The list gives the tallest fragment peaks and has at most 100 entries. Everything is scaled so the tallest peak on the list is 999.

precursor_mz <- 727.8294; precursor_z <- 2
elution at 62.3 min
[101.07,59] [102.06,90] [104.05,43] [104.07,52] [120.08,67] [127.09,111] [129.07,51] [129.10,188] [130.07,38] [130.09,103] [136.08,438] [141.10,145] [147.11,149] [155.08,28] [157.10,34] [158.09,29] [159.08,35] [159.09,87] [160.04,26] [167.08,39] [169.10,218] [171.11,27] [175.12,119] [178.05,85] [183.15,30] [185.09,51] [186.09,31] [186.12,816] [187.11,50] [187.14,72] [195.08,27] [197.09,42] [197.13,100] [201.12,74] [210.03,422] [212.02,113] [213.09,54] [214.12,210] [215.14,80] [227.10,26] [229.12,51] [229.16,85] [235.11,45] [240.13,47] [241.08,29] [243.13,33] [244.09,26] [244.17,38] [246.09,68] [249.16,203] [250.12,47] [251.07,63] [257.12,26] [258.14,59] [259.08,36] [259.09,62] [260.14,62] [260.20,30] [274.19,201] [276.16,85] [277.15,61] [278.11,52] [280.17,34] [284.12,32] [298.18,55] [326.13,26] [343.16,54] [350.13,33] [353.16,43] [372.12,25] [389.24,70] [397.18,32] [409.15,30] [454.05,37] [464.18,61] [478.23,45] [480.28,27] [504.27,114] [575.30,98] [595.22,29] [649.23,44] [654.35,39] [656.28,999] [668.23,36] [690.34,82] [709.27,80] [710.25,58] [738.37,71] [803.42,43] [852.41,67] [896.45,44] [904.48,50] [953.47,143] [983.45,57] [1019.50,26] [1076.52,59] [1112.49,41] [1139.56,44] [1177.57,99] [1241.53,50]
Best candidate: NVEEMNYADIEK
Confidence: confident
Modifications: none | Precursor error: +3.3 ppm | Neutral mass: 1453.644 Da | Stretches of unproven order: N1-V2
Fragment matches: [(102.06, "immonium E"), (104.05, "immonium M"), (129.10, "y1-18"), (130.09, "y1-17"), (136.08, "immonium Y"), (147.11, "y1"), (186.12, "a2"), (197.09, "b2-17"), (214.12, "b2"), (258.14, "y2-18"), (276.16, "y2"), (326.13, "b3-17"), (343.16, "b3"), (350.13, "int. YAD"), (389.24, "y3"), (409.15, "int. MNY"), (464.18, "int. NYAD"), (504.27, "y4"), (575.30, "y5"), (738.37, "y6"), (852.41, "y7"), (983.45, "y8"), (1112.49, "y9"), (1241.53, "y10")]
Apparently also in the isolation window: YLTGDTITEADVR, 2+, precursor 727.36. Ions: y1 175.12, y2 274.19, b2 277.15, y6 690.34, y7 803.42, y8 904.48, y9 1019.50, y10 1076.52, y11 1177.57

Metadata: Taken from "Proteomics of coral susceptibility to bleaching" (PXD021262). The study asks how coral proteomes relate to susceptibility to thermal bleaching. Colonies of Montipora capitata were split in half; one half was heated to 30°C to induce bleaching while the other stayed at ambient 25°C, and samples were taken before bleaching and at time points through recovery. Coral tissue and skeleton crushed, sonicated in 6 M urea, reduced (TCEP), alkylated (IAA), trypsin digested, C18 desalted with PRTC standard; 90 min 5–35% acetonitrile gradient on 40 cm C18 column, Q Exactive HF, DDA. Sample details: organism: Montipora capitata; material: coral tissue and skeletal matrix. The peptides result from digestion with trypsin. Ions fragmented via HCD.